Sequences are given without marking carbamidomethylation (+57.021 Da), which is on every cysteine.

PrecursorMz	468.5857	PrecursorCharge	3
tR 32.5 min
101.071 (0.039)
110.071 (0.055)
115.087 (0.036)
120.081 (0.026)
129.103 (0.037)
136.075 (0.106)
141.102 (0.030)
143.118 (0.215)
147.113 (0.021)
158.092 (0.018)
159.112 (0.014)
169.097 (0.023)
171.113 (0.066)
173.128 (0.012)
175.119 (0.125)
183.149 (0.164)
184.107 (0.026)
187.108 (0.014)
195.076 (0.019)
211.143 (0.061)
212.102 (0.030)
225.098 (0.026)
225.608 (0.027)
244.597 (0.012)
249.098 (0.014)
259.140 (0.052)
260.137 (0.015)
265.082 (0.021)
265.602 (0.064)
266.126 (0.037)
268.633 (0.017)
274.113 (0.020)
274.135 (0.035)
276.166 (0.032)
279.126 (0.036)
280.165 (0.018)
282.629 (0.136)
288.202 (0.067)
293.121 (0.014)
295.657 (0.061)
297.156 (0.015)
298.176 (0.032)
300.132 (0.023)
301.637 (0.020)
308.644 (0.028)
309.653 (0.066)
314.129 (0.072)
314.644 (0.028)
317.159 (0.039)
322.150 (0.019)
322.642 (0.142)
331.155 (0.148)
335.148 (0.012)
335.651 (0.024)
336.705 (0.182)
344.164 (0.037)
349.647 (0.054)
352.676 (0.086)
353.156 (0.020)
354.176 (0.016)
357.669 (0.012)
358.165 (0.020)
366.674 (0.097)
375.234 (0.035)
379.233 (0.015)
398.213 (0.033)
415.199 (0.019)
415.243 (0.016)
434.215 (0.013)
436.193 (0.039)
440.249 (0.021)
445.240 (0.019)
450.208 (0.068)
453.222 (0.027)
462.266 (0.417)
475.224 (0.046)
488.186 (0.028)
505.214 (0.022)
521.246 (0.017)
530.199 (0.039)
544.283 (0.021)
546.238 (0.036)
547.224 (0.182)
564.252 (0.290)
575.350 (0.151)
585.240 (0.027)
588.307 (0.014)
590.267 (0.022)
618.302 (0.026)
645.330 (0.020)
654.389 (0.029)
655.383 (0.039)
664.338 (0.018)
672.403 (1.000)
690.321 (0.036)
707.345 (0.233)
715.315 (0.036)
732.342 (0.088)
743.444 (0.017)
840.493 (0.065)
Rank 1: NPSHQPAPISVTR, firm
Modifications: none
Error: +2.5 ppm
Matched intensity: 67%
Bond coverage: 10 of 12
Protein match: Uncharacterized protein (AXG93_2584s1480, A0A176VGN8)
Protein positions: 248-260
Neutral mass: 1402.735 Da
Residues the ladder does not order: N1-P2, S3-H4
Marked peaks: 672.40 -> y6; 462.27 -> y4; 564.25 -> b5; 547.22 -> b5-NH3; 336.71 -> y6^2; 183.15 -> PI-CO internal; 575.35 -> y5; 331.16 -> b6^2; 322.64 -> b6-NH3^2; 282.63 -> b5^2; 175.12 -> y1; 366.67 -> b7^2; 732.34 -> b7; 450.21 -> PSHQ internal; 840.49 -> y8; 211.14 -> PI internal; 110.07 -> Imm-H; 259.14 -> y2-NH3; 101.07 -> Imm-Q; 436.19 -> b4; 266.13 -> HQ internal; 715.32 -> b7-NH3; 546.24 -> b5-H2O; 375.23 -> y3; 276.17 -> y2; 298.18 -> PIS internal; 212.10 -> b2; 141.10 -> PA-CO internal; 654.39 -> y6-H2O; 225.10 -> SH internal; 618.30 -> PSHQPA internal; 184.11 -> a2; 169.10 -> PA internal; 274.11 -> b5-NH3^2; 353.16 -> SHQ internal; 358.17 -> b7-NH3^2; 445.24 -> y4-NH3; 415.20 -> b8^2; 195.08 -> b2-NH3; 322.15 -> b6-H2O^2; 158.09 -> y1-NH3; 280.17 -> PIS-H2O internal; 743.44 -> y7; 379.23 -> PAPI internal; 297.16 -> QPA internal; 187.11 -> SV internal; 159.11 -> SV-CO internal; 588.31 -> y11-NH3^2; 434.22 -> HQPA internal; 335.15 -> SHQ-H2O internal; 357.67 -> b7-H2O^2

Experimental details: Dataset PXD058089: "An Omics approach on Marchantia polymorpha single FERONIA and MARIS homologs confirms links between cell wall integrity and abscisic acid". Source species: Marchantia polymorpha. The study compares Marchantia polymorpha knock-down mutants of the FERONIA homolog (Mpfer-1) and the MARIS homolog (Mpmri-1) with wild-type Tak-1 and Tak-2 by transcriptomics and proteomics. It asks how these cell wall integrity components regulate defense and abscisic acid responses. Sample details: run type: fraction series; material: thallus with rhizoids; pooled conditions: Tak-1, Tak-2, Mpfer-1, Mpmri-1; extract: strong cation exchange fractionation; fraction: SCX fraction 8. Digestion of the proteins employed trypsin. Run on Q Exactive Plus, fragmented with HCD.